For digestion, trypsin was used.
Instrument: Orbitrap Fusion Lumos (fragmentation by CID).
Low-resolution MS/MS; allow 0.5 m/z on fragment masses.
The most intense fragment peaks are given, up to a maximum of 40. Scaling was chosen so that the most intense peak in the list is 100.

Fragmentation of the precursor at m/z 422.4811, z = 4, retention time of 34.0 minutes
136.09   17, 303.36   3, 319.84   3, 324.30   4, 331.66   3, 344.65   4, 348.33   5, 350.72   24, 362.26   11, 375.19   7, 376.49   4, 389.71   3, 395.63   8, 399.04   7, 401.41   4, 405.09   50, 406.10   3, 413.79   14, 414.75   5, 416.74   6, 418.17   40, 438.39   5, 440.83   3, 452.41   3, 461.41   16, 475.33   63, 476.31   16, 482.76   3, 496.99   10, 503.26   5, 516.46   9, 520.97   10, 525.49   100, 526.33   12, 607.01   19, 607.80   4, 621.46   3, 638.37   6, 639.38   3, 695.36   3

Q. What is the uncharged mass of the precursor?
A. M = (m/z − 1.00728) × 4 = 1685.895 Da.

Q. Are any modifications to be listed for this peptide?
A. Yes, the following: a TMTpro tag on the N-terminus.

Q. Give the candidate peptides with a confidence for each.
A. [+304.2071]-GLYGAHHSGGASLR, 0.99

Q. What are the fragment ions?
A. 375.19 [y3]; 503.26 [y5]; 324.30 [y7^2+]; 461.41 [y9^2+]; 496.99 [y10^2+]; 525.49 [y11^2+]; 350.72 [y11^3+]; 607.01 [y12^2+]; 405.09 [y12^3+]; 362.26 [b1]; 475.33 [b2]; 638.37 [b3]; 695.36 [b4]; 520.97 [b7^2+]; 621.46 [b10^2+]; 516.46 [y11-18^2+]; 418.17 [precursor-18^4+]; 136.09 [immonium Y]; 476.31 [b2 isotope]; 639.38 [b3 isotope]

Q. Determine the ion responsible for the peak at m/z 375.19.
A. The ion at m/z 375.19 is y3, corresponding to the last 3 residues (SLR), charge 1+.

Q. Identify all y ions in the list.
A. y3, y5, y7, y9, y10, y11 and y12.